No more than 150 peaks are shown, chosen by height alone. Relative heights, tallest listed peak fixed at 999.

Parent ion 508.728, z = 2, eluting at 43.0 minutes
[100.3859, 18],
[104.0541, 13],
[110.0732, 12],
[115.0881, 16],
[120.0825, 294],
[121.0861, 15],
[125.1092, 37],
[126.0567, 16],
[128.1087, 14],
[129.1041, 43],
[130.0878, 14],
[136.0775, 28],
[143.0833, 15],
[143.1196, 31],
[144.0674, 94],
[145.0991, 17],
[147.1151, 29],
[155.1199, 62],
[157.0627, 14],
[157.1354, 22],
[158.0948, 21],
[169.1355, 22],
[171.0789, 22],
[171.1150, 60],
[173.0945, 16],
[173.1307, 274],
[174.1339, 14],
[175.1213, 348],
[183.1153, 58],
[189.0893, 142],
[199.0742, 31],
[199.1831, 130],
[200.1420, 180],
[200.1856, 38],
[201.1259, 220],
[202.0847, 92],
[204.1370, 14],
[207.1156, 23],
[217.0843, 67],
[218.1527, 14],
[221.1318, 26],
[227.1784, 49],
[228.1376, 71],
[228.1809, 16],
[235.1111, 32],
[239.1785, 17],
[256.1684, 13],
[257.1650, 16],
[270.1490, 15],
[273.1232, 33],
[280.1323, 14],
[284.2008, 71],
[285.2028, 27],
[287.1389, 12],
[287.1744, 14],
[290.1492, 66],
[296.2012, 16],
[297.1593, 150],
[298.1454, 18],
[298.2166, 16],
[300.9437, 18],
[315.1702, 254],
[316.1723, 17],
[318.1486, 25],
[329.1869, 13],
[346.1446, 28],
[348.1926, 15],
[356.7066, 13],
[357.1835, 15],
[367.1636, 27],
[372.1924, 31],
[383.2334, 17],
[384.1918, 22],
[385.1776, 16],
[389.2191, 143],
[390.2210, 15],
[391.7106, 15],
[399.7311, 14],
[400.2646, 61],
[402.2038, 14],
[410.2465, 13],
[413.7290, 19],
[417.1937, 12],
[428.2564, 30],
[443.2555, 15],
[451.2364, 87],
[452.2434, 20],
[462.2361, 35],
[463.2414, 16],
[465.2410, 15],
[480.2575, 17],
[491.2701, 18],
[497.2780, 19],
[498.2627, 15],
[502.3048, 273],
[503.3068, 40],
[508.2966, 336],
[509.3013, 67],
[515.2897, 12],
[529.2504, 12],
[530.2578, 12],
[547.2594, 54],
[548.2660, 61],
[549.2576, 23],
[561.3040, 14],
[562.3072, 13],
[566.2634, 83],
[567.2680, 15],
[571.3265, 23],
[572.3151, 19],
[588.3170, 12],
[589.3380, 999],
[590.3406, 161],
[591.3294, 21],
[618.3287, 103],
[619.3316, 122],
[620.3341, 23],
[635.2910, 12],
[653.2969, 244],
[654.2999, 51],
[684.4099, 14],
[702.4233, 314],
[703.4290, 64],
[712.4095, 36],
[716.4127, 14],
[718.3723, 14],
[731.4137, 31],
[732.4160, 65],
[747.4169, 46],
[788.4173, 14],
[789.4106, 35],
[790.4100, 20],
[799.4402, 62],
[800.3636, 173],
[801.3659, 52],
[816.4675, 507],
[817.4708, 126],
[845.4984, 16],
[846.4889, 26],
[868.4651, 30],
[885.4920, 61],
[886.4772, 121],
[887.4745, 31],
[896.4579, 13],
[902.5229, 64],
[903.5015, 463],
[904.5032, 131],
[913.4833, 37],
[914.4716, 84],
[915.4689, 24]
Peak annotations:
y1 +R 175.1213
y3 +FE 451.2364
y4 +D 566.2634
y5 +S 653.2969
y6 +F 800.3636
b2 +DT 217.0843
y1-NH3 158.0948
y2-NH3 287.1389
y5-H2O 635.2910
y5-H2O 2+ 318.1486
b2-H2O 199.0742
b3-H2O 346.1446
a2 189.0893
imm(F) 120.0825
imm(F) 13C 121.0861
y3 13C 452.2434
y4 13C 567.2680
y5 13C 654.2999
y6 13C 801.3659
Candidates, best first:
1. DTFSDFER: 0.99
Elemental formula: C44H61N11O17; Observed mass: 1015.441 Da; Stretches of unproven order: D1-T2, F6-E7
Looks chimeric with: LSNLSLVDR [z=2] - b2 201.1259, y2 290.1492, b3 315.1702, y3 389.2191, b4 428.2564, y4 502.3048, b5 515.2897, y5 589.3380, y6 702.4233, y7 816.4675, y8 903.5015

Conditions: Experimental condition: material: bacterial cells; medium: meat simulation medium; time: exponential growth phase. Digestion protease: trypsin. The measurements used Q Exactive HF-X as the mass spectrometer and HCD for fragmentation.